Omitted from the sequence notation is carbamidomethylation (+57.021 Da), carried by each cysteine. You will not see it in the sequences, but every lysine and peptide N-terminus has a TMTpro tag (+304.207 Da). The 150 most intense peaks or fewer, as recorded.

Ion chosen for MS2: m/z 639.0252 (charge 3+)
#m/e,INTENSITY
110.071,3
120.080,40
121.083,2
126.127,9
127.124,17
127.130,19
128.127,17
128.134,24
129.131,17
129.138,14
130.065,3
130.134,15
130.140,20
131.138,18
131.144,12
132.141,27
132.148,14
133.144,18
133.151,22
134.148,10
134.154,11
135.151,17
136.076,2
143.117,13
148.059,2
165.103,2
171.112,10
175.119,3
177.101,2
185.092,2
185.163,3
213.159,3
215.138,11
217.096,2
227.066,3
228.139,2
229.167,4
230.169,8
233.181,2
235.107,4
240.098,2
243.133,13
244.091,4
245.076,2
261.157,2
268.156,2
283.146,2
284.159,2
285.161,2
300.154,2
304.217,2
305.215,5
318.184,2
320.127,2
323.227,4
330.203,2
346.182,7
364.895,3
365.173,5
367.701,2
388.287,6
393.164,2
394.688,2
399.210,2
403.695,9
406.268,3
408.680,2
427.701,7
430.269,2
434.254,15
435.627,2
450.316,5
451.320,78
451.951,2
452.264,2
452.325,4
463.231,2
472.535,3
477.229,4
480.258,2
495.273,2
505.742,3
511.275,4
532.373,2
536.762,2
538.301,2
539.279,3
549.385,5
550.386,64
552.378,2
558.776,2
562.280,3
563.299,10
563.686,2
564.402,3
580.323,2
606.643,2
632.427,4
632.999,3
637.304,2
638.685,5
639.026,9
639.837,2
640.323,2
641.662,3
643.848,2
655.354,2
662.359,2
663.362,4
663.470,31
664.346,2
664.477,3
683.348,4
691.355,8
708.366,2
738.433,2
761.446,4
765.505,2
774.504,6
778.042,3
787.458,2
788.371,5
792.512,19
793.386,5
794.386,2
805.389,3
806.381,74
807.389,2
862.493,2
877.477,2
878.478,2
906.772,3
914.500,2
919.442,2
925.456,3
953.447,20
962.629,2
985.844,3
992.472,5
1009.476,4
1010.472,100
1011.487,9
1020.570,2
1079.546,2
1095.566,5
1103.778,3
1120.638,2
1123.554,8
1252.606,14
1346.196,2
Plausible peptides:
#1 EEQDFGIEIVK | 99%
Modified residues: only the fixed ones | Molecular formula: C74[13C]14H141N15[15N]4O27 | Calculated mass: 1914.0595 Da | Precursor mass error: -3.0 ppm | Share of listed intensity explained: 76% | Backbone bonds with an ion: 10 of 10 | Protein: Protein cereblon (CRBN, Q96SW2) | Protein's organism: Homo sapiens
Peak assignments:
| m/z | ion |
|---|---|
| 451.320 | y1 |
| 550.386 | y2 |
| 663.470 | y3 |
| 792.512 | y4 |
| 434.254 | b1 |
| 563.299 | b2 |
| 691.355 | b3 |
| 806.381 | b4 |
| 953.447 | b5 |
| 1010.472 | b6 |
| 1123.554 | b7 |
| 1252.606 | b8 |
| 532.373 | y2-H2O |
| 774.504 | y4-H2O |
| 788.371 | b4-H2O |
| 992.472 | b6-H2O |
| 663.362 | a3 |
| 925.456 | a5 |
| 1095.566 | a7 |
| 639.026 | precursor+++ |
| 143.117 | int(GI-CO) |
| 171.112 | int(GI) |
| 185.163 | int(IV-CO) |
| 213.159 | int(IV) |
| 215.138 | int(IE-CO) |
| 243.133 | int(IE) |
| 244.091 | int(QD) |
| 300.154 | int(GIE) |
| 120.080 | imm(F) |
| 305.215 | tag ion |
| 126.127 | tag reporter |
| 127.124 | tag reporter |
| 127.130 | tag reporter |
| 128.127 | tag reporter |
| 128.134 | tag reporter |
| 129.131 | tag reporter |
| 129.138 | tag reporter |
| 130.134 | tag reporter |
| 130.140 | tag reporter |
| 131.138 | tag reporter |
| 131.144 | tag reporter |
| 132.141 | tag reporter |
| 132.148 | tag reporter |
| 133.144 | tag reporter |
| 133.151 | tag reporter |
| 134.148 | tag reporter |
| 134.154 | tag reporter |
| 135.151 | tag reporter |
| 121.083 | imm(F) iso1 |
| 452.325 | y1 iso1 |
| 664.477 | y3 iso1 |
| 807.389 | b4 iso1 |

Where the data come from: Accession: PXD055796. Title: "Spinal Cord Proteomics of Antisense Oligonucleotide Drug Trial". Origin (species): Homo sapiens. Sample conditions: run type: fraction series; material: spinal cord tissue; extract: high-pH reversed-phase peptide fraction; fraction: 60. Protease used: trypsin. Spectra were acquired by HCD fragmentation; the instrument was Orbitrap Astral.